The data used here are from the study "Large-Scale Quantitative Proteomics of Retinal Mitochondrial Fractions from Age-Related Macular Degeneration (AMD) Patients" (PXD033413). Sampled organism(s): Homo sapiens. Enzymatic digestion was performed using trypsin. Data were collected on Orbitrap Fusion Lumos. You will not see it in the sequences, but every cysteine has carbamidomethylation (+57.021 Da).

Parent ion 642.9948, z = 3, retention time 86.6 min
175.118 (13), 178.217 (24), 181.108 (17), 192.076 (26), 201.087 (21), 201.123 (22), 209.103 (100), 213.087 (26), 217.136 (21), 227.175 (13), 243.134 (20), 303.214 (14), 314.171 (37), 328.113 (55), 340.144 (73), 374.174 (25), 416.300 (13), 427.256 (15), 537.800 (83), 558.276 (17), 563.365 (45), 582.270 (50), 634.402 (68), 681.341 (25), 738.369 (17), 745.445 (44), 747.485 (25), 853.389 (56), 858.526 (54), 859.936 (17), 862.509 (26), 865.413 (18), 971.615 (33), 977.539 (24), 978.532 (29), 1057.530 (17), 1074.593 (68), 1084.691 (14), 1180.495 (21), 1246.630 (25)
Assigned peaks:
m/z 303.21: y2 +RK
m/z 416.30: y3 +L
m/z 563.37: y4 +F
m/z 634.40: y5 +A
m/z 747.49: y6 +L
m/z 862.51: y7 +D
m/z 977.54: y8 +D
m/z 1074.59: y9 +P
m/z 537.80: y9++
m/z 1246.63: y11 +GD
m/z 859.94: y15++
m/z 209.10: b2 +AH
m/z 340.14: b3 +M
m/z 582.27: b5 +LE
m/z 681.34: b6 +V
m/z 738.37: b7 +G
m/z 853.39: b8 +D
m/z 1180.50: b11 +PDD
m/z 181.11: a2
m/z 213.09: int DP
m/z 243.13: int LE
m/z 328.11: int DPD
m/z 374.17: int MLE
Leading candidate: AHMLEVGDPDDLAFLRK, 0.99
Modifications: none
Molecular formula: C85H135N23O26S
Theoretical neutral mass: 1925.9669 Da
Precursor error: -2.3 ppm
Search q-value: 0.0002
Termini: one end was not made by the enzyme
Order not fixed by the main ion series: A1-H2, L4-E5, R16-K17